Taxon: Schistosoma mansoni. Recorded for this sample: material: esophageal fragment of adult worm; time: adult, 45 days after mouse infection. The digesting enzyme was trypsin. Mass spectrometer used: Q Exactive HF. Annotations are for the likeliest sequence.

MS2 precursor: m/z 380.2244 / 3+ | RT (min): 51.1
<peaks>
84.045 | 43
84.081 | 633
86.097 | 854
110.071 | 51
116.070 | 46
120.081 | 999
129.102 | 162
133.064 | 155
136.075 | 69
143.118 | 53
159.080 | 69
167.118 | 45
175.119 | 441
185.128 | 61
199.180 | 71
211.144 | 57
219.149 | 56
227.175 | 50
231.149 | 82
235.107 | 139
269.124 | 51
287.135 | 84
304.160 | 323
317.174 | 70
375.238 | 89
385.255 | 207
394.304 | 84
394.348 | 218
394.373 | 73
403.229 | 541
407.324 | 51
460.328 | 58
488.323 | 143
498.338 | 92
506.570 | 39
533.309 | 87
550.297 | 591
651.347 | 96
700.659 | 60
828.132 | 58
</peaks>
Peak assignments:
* 175.119 = y1
* 304.160 = y2
* 403.229 = y3
* 550.297 = y4
* 651.347 = y5
* 375.238 = b3
* 488.323 = b4
* 287.135 = y2-NH3
* 317.174 = y5-H2O^2
* 211.144 = b2-NH3
* 460.328 = a4
* 84.045 = Imm-E-H2O
* 84.081 = Imm-K-NH3
* 86.097 = Imm-L/I
* 120.081 = Imm-F
Hits:
1) KVFLTFVER - secure
Elemental formula: C55H87N13O13
Explained intensity: 70%
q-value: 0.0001